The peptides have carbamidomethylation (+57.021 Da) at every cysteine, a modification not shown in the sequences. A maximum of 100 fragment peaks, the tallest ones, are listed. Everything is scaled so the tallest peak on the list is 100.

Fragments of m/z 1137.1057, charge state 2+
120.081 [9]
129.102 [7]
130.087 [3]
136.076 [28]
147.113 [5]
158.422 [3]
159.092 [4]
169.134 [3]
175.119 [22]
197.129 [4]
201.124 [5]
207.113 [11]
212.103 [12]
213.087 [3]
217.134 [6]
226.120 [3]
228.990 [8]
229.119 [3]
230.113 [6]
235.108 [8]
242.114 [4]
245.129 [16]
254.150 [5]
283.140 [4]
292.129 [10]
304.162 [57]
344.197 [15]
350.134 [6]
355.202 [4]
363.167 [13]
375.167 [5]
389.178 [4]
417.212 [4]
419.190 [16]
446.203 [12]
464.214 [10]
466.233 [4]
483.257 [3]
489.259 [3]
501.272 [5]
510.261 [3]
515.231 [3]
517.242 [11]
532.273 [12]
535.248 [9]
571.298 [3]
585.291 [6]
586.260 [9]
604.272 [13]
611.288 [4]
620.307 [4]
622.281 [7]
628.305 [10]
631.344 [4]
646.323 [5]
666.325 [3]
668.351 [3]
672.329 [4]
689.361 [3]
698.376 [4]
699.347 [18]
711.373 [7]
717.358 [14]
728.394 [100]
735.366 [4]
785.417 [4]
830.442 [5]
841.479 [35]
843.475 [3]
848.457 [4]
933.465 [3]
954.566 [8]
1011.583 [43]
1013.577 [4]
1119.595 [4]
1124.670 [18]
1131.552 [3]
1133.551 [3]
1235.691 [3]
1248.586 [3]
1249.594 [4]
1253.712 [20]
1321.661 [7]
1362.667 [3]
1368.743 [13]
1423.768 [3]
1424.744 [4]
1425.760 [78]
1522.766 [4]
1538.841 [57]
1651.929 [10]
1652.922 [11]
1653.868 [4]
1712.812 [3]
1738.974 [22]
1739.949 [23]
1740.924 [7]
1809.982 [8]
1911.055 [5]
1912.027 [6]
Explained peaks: imm. Y 136.076; internal-PV-CO 169.134; y1 175.119; internal-PV 197.129; internal-SI 201.124; a2 207.113; internal-QT-H2O 212.103; internal-ID 229.119; internal-QT 230.113; b2 235.108; internal-YQ 292.129; y2 304.162; b3 363.167; y3 419.190; b4-H2O 446.203; b4 464.214; b5-H2O 517.242; y4 532.273; b5 535.248; b6-H2O 604.272; b6 622.281; y5 631.344; y6-NH3 711.373; b7-H2O 717.358; y6 728.394; b7 735.366; b8-H2O 830.442; y7 841.479; b8 848.457; y8 954.566; y9 1011.583; y10 1124.670; y11-H2O 1235.691; y11 1253.712; y12 1368.743; y13 1425.760; y14 1538.841; y15 1651.929; y15 isotope 1652.922; y16 1738.974; y18 1911.055
What it could be:
- AYQTASIIGDELGIIPVIDER, probability 99%
PTMs: none; Cleavages seen: 19 of 20; Residues the ladder does not order: A1-Y2

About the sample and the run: Sample details: organism: Metallosphaera javensis and Candidatus Micrarchaeota ARM-1; material: whole cells; treatment: co-culture with symbiont ARM-1. Digestion enzyme: trypsin. For these measurements the instrument was Orbitrap Exploris 480 and fragmentation was done by HCD.